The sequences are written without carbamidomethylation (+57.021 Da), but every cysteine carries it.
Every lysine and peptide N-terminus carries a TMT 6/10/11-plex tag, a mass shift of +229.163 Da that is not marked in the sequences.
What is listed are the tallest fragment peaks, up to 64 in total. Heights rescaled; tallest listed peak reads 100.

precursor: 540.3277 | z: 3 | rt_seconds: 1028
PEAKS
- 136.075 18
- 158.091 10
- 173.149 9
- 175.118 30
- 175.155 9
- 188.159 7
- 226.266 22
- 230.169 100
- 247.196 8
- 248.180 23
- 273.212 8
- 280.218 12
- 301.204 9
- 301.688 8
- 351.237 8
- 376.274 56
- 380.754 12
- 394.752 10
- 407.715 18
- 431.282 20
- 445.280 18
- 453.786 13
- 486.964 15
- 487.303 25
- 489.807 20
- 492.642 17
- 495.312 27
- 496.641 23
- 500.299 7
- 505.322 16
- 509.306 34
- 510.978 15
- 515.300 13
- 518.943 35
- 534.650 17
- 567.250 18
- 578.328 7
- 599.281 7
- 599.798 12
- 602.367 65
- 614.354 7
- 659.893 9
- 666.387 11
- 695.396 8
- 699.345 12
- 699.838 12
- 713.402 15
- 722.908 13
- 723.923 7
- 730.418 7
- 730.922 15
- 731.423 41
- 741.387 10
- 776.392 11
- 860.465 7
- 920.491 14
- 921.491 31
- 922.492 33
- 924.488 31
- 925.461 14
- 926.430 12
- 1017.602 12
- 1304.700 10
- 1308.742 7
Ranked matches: {"KNSTQPEK": "confident, 99%"}
Mods: only the fixed ones | Elemental formula: C62[13C]12H126N15[15N]3O21 | Theoretical neutral mass: 1617.9659 Da | Error: -2.8 ppm | Matched intensity: 35% | Protein match: E3 ubiquitin-protein ligase RBBP6 (RBBP6, Q7Z6E9) | Position in protein: 1420-1427 | Taxon: Homo sapiens | Order not shown by the fragments: K1-N2
Peak identities: [(230.169, "intact tag"), (301.688, "y3 2+"), (351.237, "b2 2+"), (376.274, "y1"), (394.752, "b3 2+"), (445.280, "b4 2+"), (487.303, "y2-H2O"), (500.299, "b5-H2O 2+"), (505.322, "y2"), (509.306, "b5 2+"), (534.650, "precursor-NH3 3+"), (602.367, "y3"), (713.402, "y4-NH3"), (730.418, "y4"), (1017.602, "b5")]

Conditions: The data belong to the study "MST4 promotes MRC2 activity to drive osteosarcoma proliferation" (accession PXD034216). Sample organism: Homo sapiens. Recorded for this sample: strain: SaOS-2; material: osteosarcoma cells; tmt mix: MST4 overexpression and empty vector control, three replicates each. enzyme=trypsin. Acquired on Orbitrap Fusion with HCD.